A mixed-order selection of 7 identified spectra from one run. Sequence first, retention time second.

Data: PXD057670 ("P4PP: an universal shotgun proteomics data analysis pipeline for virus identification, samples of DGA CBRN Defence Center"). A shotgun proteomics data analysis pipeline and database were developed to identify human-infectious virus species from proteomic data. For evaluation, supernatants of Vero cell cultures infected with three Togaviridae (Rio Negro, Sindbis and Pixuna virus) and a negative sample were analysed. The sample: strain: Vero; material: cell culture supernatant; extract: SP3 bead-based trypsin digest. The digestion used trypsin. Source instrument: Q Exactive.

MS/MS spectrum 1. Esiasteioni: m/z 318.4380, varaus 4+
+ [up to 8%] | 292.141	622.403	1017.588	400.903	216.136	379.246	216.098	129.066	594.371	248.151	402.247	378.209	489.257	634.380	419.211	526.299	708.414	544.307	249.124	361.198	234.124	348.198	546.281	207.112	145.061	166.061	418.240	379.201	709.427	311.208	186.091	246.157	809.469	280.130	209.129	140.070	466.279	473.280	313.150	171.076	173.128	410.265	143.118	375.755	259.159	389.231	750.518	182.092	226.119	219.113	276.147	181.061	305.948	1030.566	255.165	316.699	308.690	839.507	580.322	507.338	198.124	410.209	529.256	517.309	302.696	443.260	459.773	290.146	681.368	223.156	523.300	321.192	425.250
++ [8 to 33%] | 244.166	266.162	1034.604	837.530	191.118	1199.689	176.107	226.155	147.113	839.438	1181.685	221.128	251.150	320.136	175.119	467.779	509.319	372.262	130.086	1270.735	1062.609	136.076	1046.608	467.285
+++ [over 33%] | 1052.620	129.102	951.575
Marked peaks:
y1-18	129.102
y1-17	130.086
y1	147.113
a2	191.118
internal-SK-18	198.124
internal-TN	216.098
internal-SK	216.136
b2	219.113
internal-FT-28	221.128
internal-IH-28	223.156
y2-18	226.155
y2	244.166
internal-FT	249.124
internal-IH	251.150
y4^2+	255.165
internal-HK	266.162
y3	372.262
y6^2+	375.755
internal-KIH	379.246
y7-18^2+	410.265
internal-NSKI	443.260
internal-SKIH	466.279
y8-18^2+	467.285
y8-17^2+	467.779
internal-KIHK	507.338
y4	509.319
y5	622.403
y7	837.530
y8	951.575
y9-18	1034.604
y9	1052.620
y10-18	1181.685
y10	1199.689
parent	1270.735
Peptide: AFTNSKIHKPK (near certain)
Retention time: 4.2 min

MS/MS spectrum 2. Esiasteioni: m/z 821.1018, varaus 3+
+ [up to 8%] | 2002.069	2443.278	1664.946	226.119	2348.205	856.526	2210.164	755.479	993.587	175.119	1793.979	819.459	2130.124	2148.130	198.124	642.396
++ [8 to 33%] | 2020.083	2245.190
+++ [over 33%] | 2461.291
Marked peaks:
y1	175.119
y6	642.396
y7	755.479
y8	856.526
y9	993.587
y14	1664.946
y15	1793.979
y17-18	2002.069
y17	2020.083
y18-18	2130.124
y18	2148.130
y19	2245.190
y20	2348.205
parent	2461.291
Peptide: ICPQPEEHRIQHHTLLASPVR (near certain)
Retention time: 6.1 min

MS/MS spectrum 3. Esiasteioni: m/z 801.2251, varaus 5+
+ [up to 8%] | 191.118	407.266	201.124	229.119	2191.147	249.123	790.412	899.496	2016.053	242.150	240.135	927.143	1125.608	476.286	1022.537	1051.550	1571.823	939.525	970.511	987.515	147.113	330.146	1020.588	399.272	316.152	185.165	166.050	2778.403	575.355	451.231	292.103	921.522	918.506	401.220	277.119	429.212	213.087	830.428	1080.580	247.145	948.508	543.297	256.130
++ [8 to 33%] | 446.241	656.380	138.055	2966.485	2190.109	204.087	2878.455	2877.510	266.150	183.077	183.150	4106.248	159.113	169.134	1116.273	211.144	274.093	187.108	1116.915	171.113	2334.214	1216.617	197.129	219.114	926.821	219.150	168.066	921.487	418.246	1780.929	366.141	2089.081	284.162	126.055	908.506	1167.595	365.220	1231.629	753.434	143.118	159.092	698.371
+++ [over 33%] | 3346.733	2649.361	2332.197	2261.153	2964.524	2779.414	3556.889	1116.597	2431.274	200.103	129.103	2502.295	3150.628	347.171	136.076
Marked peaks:
y1-18	129.103
internal-AV-28	143.118
y1	147.113
internal-VS-28	159.113
internal-VP-28	169.134
internal-AV	171.113
b2-17	183.077
internal-PL-28	183.150
internal-VS	187.108
internal-FA-28	191.118
internal-VP	197.129
b2	200.103
internal-VE-28	201.124
internal-PL	211.144
internal-DP	213.087
internal-FA	219.114
internal-FV-28	219.150
internal-VE	229.119
internal-AVA	242.150
internal-FV	247.145
internal-EF-28	249.123
internal-PVS-18	266.150
internal-EF	277.119
internal-PVS	284.162
internal-SVE	316.152
b3-17	330.146
b3	347.171
internal-VPLP	407.266
a4	418.246
b4-17	429.212
b4	446.241
b5	543.297
b6	656.380
b7	753.434
y7	790.412
y8	918.506
b9-18	921.522
y26^3+	926.821
b9	939.525
y18^2+	987.515
b10-18	1020.588
y10	1116.597
b11	1125.608
y11	1231.629
b15	1571.823
y19	2089.081
y20	2190.109
y21	2261.153
y22	2332.197
y23	2431.274
y24	2502.295
y25	2649.361
y26	2778.403
y27	2877.510
y28	2964.524
b29-17	2966.485
y30	3150.628
y32	3346.733
y34	3556.889
Peptide: AQFVPLPVSVSVEFAVAATDCIAKEVVDPTKCNLLAEK (near certain)
Retention time: 14.2 min

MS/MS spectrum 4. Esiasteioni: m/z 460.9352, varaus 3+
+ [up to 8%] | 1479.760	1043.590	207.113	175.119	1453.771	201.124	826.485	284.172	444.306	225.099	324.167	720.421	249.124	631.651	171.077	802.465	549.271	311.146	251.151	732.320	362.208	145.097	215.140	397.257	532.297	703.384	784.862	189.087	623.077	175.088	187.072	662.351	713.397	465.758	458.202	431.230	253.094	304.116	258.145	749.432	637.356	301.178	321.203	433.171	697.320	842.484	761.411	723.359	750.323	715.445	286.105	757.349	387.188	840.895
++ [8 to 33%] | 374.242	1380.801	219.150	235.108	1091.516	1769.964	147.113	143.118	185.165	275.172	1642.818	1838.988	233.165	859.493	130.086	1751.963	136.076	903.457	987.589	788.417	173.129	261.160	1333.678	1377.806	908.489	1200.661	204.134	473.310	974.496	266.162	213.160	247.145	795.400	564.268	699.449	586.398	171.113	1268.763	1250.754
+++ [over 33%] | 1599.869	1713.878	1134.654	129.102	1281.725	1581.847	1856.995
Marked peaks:
y1-18	129.102
y1-17	130.086
y1	147.113
y2	204.134
a2	219.150
b2	247.145
y3-17	258.145
y3	275.172
y4	374.242
internal-GSEL	387.188
y5	473.310
y6	586.398
y7	715.445
b7	795.400
y8	802.465
y9	859.493
b8	908.489
y10	987.589
y11	1134.654
y12	1281.725
parent	1380.801
Peptide: VFFKGSELVVAGK (near certain)
Likely also present: IFTSDADFSGITDDHKLAVSHVIHK/6 at m/z 459.74, with b2 261.160, y2 284.172, b3 362.208, y3 397.257, b5 564.268, y6 720.421, y11 1268.763, y14 1599.869, y16 1769.964, y17 1856.995
Retention time: 7.7 min

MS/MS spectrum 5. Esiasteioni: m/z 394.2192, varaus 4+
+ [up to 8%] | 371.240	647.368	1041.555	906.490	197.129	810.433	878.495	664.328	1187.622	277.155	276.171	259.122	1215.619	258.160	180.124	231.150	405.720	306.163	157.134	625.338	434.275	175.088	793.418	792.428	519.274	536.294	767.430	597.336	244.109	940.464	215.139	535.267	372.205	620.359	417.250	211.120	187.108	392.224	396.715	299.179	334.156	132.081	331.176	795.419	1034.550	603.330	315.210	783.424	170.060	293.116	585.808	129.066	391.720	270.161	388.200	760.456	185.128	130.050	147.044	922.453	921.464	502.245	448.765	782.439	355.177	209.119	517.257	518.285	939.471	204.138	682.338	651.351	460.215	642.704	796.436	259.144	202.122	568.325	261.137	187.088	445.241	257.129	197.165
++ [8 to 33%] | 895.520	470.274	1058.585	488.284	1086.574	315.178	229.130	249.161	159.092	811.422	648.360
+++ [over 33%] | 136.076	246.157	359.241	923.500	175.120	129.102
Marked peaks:
Imm-Y	136.076
internal-IA-28	157.134
Imm-W	159.092
y1	175.120
y3^2+	180.124
internal-IA	185.128
y2-17	229.130
internal-WG	244.109
y2	246.157
internal-YL-28	249.161
b2-18	258.160
b2-17	259.144
b2	276.171
internal-YL	277.155
internal-YE	293.116
internal-FW-28	306.163
internal-FW	334.156
y3	359.241
internal-WGK	372.205
b6-18^2+	396.715
b6^2+	405.720
y4-18	470.274
y4	488.284
b4-17	502.245
b4	519.274
internal-WGKY	535.267
b5	647.368
y5	651.351
a6	782.439
b6-18	792.428
b6	810.433
b7-17	906.490
a8	1058.585
b8	1086.574
a9	1187.622
b9	1215.619
Peptide: KFWGKYLYEIAR (near certain)
Retention time: 8.3 min

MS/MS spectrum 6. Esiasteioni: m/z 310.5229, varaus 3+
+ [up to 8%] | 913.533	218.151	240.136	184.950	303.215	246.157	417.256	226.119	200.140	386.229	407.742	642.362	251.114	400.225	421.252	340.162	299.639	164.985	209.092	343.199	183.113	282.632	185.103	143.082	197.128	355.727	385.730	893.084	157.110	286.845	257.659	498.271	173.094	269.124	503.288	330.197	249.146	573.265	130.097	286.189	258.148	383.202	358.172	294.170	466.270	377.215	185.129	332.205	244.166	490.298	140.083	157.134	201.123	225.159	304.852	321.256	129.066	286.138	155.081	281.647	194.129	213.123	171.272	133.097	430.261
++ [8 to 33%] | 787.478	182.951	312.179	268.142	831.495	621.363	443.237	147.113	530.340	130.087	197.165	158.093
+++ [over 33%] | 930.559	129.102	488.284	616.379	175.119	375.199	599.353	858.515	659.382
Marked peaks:
b2	143.082
y1-18	157.110
y1-17	158.093
y1	175.119
y2-17	286.189
y7^3+	286.845
y2	303.215
parent-17^3+	304.852
y5^2+	330.197
y6-17^2+	385.730
b4	400.225
y3	417.256
y7-17^2+	421.252
y4	530.340
y5-17	642.362
y5	659.382
y6	787.478
y7	858.515
Peptide: AAKELNKR (near certain)
Retention time: 2.0 min

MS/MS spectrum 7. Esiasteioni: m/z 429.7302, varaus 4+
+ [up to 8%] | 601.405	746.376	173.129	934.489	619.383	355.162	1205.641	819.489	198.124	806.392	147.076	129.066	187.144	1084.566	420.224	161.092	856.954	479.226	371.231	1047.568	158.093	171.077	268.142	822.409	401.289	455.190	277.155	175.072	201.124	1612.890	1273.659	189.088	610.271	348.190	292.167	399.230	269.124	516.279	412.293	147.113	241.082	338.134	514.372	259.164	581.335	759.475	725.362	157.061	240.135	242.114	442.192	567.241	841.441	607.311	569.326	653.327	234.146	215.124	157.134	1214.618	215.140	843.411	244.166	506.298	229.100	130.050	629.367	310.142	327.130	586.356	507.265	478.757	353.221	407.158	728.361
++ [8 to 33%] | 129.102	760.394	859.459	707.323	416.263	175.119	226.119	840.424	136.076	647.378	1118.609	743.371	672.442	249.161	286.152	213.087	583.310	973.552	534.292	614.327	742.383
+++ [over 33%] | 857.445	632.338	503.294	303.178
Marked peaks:
Imm-Y	136.076
y1-17	158.093
internal-SI-28	173.129
y1	175.119
internal-PQ-28	198.124
internal-SI	201.124
internal-PD	213.087
internal-PQ	226.119
a2	249.161
b2	277.155
y2-17	286.152
internal-YK	292.167
y2	303.178
internal-PDP	310.142
internal-KEL-18	353.221
internal-PQE	355.162
internal-KEL	371.231
y3-17	399.230
y3	416.263
y7-18^2+	420.224
internal-PQES	442.192
b8^2+	478.757
y4	503.294
a4	506.298
b4-18	516.279
b4	534.292
internal-PDPQE	567.241
b10^2+	607.311
y5-18	614.327
a5	619.383
b5-18	629.367
y5	632.338
b5	647.378
y6-18	742.383
y6-17	743.371
y6	760.394
y7-17	840.424
b7-18	841.441
y7	857.445
b7	859.459
b9	1084.566
Peptide: LYKELPDPQESIQR (near certain)
Retention time: 6.8 min